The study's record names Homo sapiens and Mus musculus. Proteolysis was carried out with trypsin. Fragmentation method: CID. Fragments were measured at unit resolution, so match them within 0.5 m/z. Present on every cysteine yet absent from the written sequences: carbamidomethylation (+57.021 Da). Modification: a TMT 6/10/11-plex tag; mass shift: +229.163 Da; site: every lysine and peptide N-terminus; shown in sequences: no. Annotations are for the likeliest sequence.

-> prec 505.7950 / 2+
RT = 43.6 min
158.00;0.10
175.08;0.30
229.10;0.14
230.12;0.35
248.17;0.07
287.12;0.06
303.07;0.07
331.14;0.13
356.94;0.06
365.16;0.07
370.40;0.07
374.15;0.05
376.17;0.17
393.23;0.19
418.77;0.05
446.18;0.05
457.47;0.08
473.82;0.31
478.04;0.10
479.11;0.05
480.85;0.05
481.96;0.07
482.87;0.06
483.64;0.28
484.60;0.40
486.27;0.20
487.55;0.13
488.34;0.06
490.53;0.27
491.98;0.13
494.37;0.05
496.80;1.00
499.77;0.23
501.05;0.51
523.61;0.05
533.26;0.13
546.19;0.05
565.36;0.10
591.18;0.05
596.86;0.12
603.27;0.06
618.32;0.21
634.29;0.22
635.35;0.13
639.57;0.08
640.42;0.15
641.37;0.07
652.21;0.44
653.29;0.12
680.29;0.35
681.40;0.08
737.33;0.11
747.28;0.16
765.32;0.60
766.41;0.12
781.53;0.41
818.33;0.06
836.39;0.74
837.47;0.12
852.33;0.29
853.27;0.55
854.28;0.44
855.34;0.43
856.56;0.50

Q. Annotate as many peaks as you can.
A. [(175.08, "y1"), (446.18, "y4"), (533.26, "y5"), (680.29, "y6"), (331.14, "b1"), (565.36, "b3"), (652.21, "b4"), (765.32, "b5"), (836.39, "b6"), (158.00, "y1-17"), (229.10, "y2-17"), (634.29, "b4-18"), (747.28, "b5-18"), (818.33, "b6-18"), (303.07, "a1"), (737.33, "a5"), (496.80, "parent-18^2"), (653.29, "b4 13C"), (681.40, "y6 13C"), (766.41, "b5 13C"), (837.47, "b6 13C")]

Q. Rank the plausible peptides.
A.
1. TFSSIAR (prob. 98%)

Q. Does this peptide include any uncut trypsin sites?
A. No, none.

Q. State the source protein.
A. Kelch domain-containing protein 7A (KLHDC7A, Q5VTJ3, Homo sapiens), residues 261 to 267 (other genes whose proteins hold it: 1).

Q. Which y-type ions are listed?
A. y1, y4, y5 and y6.